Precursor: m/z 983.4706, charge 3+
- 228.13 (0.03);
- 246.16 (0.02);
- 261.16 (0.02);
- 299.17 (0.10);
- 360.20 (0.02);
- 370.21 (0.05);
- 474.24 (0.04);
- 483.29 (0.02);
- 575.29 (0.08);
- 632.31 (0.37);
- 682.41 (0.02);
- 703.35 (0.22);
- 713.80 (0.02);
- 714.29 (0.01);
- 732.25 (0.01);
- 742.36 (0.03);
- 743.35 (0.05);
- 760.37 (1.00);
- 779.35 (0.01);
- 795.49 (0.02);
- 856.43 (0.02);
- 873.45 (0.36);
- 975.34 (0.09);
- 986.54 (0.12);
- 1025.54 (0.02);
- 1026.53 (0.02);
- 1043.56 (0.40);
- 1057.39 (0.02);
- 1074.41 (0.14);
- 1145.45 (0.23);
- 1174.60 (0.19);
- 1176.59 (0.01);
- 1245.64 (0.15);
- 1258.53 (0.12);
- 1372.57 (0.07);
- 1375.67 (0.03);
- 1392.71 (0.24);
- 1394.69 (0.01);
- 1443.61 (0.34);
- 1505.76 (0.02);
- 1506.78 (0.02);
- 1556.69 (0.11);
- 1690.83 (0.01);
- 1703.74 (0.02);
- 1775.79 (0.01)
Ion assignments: 246.16 [y2+ +AR], 360.20 [y3+ +N], 474.24 [y4+ +N], 575.29 [y5+ +T], 632.31 [y6+ +G], 703.35 [y7+ +A], 760.37 [y8+ +G], 873.45 [y9+ +L], 986.54 [y10+ +L], 1043.56 [y11+ +G], 1174.60 [y12+ +M], 1245.64 [y13+ +A], 1392.71 [y14+ +F], 732.25 [b6+], 975.34 [b8+ +NE], 1074.41 [b9+ +V], 1145.45 [b10+ +A], 1258.53 [b11+ +I], 1372.57 [b12+ +N], 1443.61 [b13+ +A], 1556.69 [b14+ +I], 742.36 [y8-H2O+], 743.35 [y8-NH3+], 856.43 [y9-NH3+], 1025.54 [y11-H2O+], 1026.53 [y11-NH3+], 1375.67 [y14-NH3+], 1057.39 [b9-NH3+], 713.80 [b13-NH3++], 228.13 [IN internal], 261.16 [IF internal], 299.17 [AIN internal], 370.21 [AINA internal]
Candidate peptides:
  YSHDNDNEVAINAIFAMGLLGAGTNNAR [secure]
Modifications: none
Formula: C125H194N38O43S
Calculated mass: 2947.3883 Da
Error: +0.6 ppm
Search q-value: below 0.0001

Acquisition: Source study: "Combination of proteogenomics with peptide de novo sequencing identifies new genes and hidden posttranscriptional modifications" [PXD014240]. The origin of the sample is Sordaria macrospora. Experimental condition: strain: R19027 (wild type); genotype: wild type; genome: PRJNA391581; material: mycelium; time: 7 days; medium: BMM liquid medium; method: trypsin digestion, pH 8. Enzymatic digestion was performed using trypsin.